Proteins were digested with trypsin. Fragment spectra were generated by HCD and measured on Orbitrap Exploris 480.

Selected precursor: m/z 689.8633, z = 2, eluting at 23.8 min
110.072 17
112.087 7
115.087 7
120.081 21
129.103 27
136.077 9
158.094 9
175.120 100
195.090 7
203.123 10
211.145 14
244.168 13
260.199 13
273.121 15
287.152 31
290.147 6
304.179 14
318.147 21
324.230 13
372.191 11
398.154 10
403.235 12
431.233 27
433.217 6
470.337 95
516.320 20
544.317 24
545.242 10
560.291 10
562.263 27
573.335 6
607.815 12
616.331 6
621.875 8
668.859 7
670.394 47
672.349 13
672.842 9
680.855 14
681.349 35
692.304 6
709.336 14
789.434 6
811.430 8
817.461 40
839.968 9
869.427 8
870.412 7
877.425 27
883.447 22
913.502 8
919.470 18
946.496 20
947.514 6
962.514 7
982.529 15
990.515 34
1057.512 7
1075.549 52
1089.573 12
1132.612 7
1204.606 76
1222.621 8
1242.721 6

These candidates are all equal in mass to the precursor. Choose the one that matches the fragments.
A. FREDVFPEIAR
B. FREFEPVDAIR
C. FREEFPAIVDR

Candidate C. Matched ions (b and y): 7 for A, 10 for B and 16 for C.

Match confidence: confident
Marked peaks:
y1	175.120
y2	290.147
y5	573.335
y6	670.394
y7	817.461
y8	946.496
y9	1075.549
y10^2+	616.331
b2	304.179
b3	433.217
b4	562.263
b5	709.336
b7	877.425
b8	990.515
b9	1089.573
b10	1204.606
y1-17	158.094
y2-17	273.121
y3-17	372.191
y10-17^2+	607.815
b2-17	287.152
b4-17	545.242
b5-17	692.304
a8	962.514
precursor-18^2+	680.855
precursor-17^2+	681.349
imm. R-17	112.087
imm. F	120.081